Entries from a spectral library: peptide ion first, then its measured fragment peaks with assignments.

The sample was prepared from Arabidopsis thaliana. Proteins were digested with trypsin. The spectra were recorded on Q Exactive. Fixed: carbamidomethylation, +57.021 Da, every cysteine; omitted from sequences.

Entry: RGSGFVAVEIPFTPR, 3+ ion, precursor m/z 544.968
309.174 16 y5++
505.253 11 b5
520.293 12 y4
540.283 6
573.317 7
576.335 9
582.247 4
593.343 2
595.798 4
600.309 5 y5-NH3
604.321 24 b6
617.342 100 y5
647.363 14 a7
660.317 3
669.320 4
675.358 55 b7
689.385 6
695.339 3
702.382 6
704.839 13
715.348 3
730.425 16 y6
746.433 10 a8
757.484 3
761.383 6
774.427 22 b8
785.469 6
841.456 3 y7-H2O
849.453 3
859.470 26 y7
875.472 28 a9
903.471 89 b9
932.485 16
958.537 7 y8
988.560 7 a10
1016.557 5 b10
1028.528 5
1079.558 12
1190.549 6
1208.591 8
P(correct): 99%